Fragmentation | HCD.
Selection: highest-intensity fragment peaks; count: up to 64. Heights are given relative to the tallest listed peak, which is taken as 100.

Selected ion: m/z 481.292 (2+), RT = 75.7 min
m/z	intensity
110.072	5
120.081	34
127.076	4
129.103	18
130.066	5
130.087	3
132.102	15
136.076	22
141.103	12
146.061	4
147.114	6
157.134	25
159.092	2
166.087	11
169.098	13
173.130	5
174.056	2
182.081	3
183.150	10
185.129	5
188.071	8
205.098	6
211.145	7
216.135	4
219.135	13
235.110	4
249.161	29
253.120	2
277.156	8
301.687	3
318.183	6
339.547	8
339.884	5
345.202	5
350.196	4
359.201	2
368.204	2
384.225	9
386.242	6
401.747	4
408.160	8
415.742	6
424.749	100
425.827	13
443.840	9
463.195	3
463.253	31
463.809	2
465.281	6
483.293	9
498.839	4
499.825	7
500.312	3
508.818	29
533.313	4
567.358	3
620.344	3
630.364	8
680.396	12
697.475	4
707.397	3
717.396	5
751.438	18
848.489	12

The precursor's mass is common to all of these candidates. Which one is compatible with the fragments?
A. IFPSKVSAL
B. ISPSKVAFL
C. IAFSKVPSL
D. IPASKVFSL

D; IPASKVFSL.

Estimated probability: 99%
Peak identities:
y8^2+: 424.749
immonium F: 120.081
b5^2+: 249.161
y7: 751.438
y1: 132.102
y2: 219.135
y8: 848.489
y6: 680.396
a2: 183.150
internal-PASKV: 483.293
internal-PASK: 384.225
internal-PASKVF: 630.364
b2: 211.145
internal-ASKV: 386.242
b8^2+: 415.742